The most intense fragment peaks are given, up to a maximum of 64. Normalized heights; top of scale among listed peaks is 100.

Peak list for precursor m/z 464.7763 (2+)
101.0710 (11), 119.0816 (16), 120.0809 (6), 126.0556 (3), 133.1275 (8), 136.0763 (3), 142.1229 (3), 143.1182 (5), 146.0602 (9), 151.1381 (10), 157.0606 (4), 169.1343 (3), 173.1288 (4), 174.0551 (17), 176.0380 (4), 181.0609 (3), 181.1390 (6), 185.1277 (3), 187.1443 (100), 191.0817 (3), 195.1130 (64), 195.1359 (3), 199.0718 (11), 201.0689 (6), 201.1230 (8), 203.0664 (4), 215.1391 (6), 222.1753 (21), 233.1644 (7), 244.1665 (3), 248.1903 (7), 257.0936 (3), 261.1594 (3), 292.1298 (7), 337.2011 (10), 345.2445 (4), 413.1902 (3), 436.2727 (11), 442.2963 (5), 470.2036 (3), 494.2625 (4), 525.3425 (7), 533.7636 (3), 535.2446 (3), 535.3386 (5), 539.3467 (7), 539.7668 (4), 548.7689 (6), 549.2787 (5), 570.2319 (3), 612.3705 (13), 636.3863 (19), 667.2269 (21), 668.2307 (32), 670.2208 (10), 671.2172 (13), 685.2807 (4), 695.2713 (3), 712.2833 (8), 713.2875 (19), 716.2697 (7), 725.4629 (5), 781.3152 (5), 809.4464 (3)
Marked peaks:
* 120.0809 = imm. F
* 133.1275 = y1-H2O
* 151.1381 = y1
* 233.1644 = a2
* 248.1903 = y2
* 261.1594 = b2
* 345.2445 = y3
* 442.2963 = y4
* 539.3467 = y5
Proposed peptide: IFEPPPPK(+4)
Confidence: 90%
Other contenders: nothing close
PTMs: a SILAC label on K8 | Precursor mass error: +1.4 ppm | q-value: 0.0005 | Observed mass: 927.538 Da

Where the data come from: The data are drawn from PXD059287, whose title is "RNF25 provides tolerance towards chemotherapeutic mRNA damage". Sampled organism(s): Homo sapiens. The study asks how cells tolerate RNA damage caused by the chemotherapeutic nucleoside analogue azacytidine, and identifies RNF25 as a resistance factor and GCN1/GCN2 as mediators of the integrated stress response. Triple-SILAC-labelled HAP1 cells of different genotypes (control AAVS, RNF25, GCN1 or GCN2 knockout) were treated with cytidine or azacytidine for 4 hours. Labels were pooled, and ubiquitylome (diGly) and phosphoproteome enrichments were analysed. Sample details: strain: HAP1; material: cells; dose: 5 µM; time: 4 hours; extract: diGly (ubiquitin remnant) peptide enrichment. Proteins were cut into peptides with trypsin. Instrument and fragmentation method: Q Exactive Plus, HCD.